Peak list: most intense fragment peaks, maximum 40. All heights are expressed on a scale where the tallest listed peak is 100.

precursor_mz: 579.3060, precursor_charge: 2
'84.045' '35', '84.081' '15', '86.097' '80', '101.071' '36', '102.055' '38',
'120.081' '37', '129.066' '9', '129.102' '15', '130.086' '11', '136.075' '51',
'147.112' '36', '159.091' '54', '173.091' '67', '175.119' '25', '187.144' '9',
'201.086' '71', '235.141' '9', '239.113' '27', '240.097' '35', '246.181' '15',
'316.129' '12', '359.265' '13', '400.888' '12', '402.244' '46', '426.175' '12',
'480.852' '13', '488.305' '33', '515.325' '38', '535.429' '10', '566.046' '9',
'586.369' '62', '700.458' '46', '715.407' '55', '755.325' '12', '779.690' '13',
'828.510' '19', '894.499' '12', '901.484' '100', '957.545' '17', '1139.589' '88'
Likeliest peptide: QQWEALGAVR (high)
Share of listed intensity explained: 62% | Cleavages seen: 6 of 9 | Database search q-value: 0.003 | Observed mass: 1156.597 Da
Identified fragments:
imm E-H2O 84.045
imm L/I 86.097
a(1) 101.071
imm E 102.055
internal GA 129.066
imm W 159.091
internal EA-CO 173.091
y(1) 175.119
internal EA 201.086
b(2)-H2O 239.113
b(2)-NH3 240.097
internal WE 316.129
y(4) 402.244
b(3)-NH3 426.175
y(5) 515.325
y(6) 586.369
y(7) 715.407
y(8) 901.484

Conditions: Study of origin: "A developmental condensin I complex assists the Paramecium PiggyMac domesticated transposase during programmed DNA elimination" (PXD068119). organism=Paramecium tetraurelia. The enzyme used for digestion was trypsin. The instrument was timsTOF Pro 2.